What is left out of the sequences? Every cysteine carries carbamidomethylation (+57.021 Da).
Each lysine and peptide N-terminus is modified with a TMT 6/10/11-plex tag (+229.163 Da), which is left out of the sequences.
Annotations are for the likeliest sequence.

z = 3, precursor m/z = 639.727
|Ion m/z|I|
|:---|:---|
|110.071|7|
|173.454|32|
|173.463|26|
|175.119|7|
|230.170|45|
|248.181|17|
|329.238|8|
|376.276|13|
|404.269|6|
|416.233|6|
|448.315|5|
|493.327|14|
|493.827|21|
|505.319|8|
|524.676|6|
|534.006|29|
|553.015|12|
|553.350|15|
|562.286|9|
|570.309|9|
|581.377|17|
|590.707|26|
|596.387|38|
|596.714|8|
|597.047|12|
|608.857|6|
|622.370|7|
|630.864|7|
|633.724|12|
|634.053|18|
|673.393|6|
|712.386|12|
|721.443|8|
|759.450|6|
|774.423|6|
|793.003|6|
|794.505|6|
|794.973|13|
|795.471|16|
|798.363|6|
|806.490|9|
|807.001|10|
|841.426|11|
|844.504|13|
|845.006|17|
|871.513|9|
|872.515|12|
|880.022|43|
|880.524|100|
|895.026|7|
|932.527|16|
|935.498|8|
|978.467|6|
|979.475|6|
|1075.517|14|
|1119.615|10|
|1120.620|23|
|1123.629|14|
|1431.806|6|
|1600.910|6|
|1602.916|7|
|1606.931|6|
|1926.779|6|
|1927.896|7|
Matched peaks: 230.17 cleaved tag, 634.05 precursor-NH3+++, 932.53 y6+, 795.47 y10++ M+1, 493.33 b5++, 794.97 y10++, 633.72 precursor-H2O+++, 329.24 b1+, 759.45 y9++
Potential peptides:
1. VAIKDKQEGIE - probable, 90%
Modifications: only the fixed ones
Monoisotopic mass: 1916.1551 Da
Share of listed intensity explained: 16%
From protein: DNA-directed RNA polymerase II subunit RPB11-a (POLR2J, P52435)
Organism: Homo sapiens
Order not shown by the fragments: I3-D5, K6-E11

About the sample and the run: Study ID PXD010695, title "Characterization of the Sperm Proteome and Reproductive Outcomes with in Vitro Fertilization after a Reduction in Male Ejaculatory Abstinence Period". Source organism: Homo sapiens. Recorded for this sample: material: sperm from semen; clinical group: normal. Peptides were generated by digestion with trypsin. The mass spectrometer used was Orbitrap Fusion, with HCD as the fragmentation method.